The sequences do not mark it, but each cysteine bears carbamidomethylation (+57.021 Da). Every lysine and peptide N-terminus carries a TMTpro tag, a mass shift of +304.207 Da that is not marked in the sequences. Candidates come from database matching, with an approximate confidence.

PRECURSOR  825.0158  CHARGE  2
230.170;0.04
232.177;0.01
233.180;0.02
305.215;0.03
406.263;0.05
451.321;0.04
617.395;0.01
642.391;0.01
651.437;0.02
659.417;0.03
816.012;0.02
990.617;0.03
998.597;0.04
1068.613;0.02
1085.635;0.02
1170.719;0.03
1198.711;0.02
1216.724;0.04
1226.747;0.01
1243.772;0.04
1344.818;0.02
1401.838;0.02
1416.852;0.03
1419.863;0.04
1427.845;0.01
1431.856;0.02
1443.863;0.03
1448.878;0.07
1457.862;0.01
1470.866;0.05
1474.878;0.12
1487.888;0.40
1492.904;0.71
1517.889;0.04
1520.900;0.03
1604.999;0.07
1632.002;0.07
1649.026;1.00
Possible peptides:
* TPRPIESLK [0.90]
Chemical formula: C62[13C]14H131N15[15N]4O20
Mass error: +0.1 ppm
Share of listed intensity explained: 42%
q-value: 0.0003
Protein: Titin (TTN, A0A9F5I8Y1)
Ions assigned: 451.321 [y1]; 651.437 [y3]; 990.617 [y6]; 1243.772 [y8]; 406.263 [b1]; 659.417 [b3]; 998.597 [b6]; 1085.635 [b7]; 1198.711 [b8]; 1226.747 [y8-NH3]; 642.391 [b3-NH3]; 1170.719 [a8]; 816.012 [precursor-H2O(2+)]; 1649.026 [precursor]; 305.215 [intact tag]

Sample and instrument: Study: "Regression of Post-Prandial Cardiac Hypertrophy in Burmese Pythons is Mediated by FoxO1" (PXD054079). Sample organism: Python bivittatus. Recorded for this sample: material: heart ventricle tissue; mixed: pooled feeding timepoints (TMT multiplex). Proteins were proteolysed with trypsin. Instrument for these spectra: Q Exactive HF-X. Peaks come from MaxQuant's processed lists, in which most multiply charged fragments are given as 1+.